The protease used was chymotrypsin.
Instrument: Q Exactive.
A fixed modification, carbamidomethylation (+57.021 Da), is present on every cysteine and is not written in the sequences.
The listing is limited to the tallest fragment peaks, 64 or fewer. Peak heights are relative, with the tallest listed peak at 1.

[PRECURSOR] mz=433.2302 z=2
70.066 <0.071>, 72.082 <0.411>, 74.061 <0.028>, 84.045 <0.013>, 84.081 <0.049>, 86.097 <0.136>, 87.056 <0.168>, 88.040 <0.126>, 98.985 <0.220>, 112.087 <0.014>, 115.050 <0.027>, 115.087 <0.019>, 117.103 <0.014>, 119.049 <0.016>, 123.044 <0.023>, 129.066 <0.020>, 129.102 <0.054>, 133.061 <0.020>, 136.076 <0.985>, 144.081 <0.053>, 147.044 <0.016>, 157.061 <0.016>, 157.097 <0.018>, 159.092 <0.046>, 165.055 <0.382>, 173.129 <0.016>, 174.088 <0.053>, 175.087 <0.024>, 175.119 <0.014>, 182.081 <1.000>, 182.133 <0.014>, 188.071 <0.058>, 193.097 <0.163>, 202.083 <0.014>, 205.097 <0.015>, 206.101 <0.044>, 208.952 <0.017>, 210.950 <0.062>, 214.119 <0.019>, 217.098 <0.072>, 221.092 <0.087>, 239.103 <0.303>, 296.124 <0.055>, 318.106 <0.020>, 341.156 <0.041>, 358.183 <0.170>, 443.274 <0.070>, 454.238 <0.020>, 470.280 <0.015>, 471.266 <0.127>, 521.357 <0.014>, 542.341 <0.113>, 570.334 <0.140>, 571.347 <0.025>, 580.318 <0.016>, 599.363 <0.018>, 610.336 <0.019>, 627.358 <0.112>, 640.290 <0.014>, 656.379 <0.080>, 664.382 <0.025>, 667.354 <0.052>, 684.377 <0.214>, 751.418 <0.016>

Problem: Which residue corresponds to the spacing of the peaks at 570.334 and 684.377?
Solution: With a residue mass of 114.043, asparagine (N) matches the gap of 114.043.

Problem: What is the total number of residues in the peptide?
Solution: It contains 7 residues.

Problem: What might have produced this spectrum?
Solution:
#1 NSVRLNY	very likely

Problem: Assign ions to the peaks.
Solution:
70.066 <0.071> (none), 72.082 <0.411> (immonium V), 74.061 <0.028> (none), 84.045 <0.013> (none), 84.081 <0.049> (none), 86.097 <0.136> (immonium L/I), 87.056 <0.168> (a1), 88.040 <0.126> (none), 98.985 <0.220> (none), 112.087 <0.014> (immonium R-NH3), 115.050 <0.027> (none), 115.087 <0.019> (none), 117.103 <0.014> (none), 119.049 <0.016> (none), 123.044 <0.023> (none), 129.066 <0.020> (none), 129.102 <0.054> (none), 133.061 <0.020> (none), 136.076 <0.985> (immonium Y), 144.081 <0.053> (none), 147.044 <0.016> (none), 157.061 <0.016> (none), 157.097 <0.018> (none), 159.092 <0.046> (none), 165.055 <0.382> (none), 173.129 <0.016> (none), 174.088 <0.053> (a2), 175.087 <0.024> (none), 175.119 <0.014> (none), 182.081 <1.000> (y1), 182.133 <0.014> (none), 188.071 <0.058> (none), 193.097 <0.163> (none), 202.083 <0.014> (b2), 205.097 <0.015> (none), 206.101 <0.044> (none), 208.952 <0.017> (none), 210.950 <0.062> (none), 214.119 <0.019> (none), 217.098 <0.072> (none), 221.092 <0.087> (none), 239.103 <0.303> (none), 296.124 <0.055> (y2), 318.106 <0.020> (none), 341.156 <0.041> (none), 358.183 <0.170> (none), 443.274 <0.070> (none), 454.238 <0.020> (none), 470.280 <0.015> (none), 471.266 <0.127> (none), 521.357 <0.014> (none), 542.341 <0.113> (a5), 570.334 <0.140> (b5), 571.347 <0.025> (none), 580.318 <0.016> (none), 599.363 <0.018> (none), 610.336 <0.019> (none), 627.358 <0.112> (none), 640.290 <0.014> (none), 656.379 <0.080> (none), 664.382 <0.025> (y5), 667.354 <0.052> (b6-NH3), 684.377 <0.214> (b6), 751.418 <0.016> (y6)

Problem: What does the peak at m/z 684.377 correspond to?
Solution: That peak, m/z 684.377, is b6: the first 6 residues (NSVRLN), charge 1+.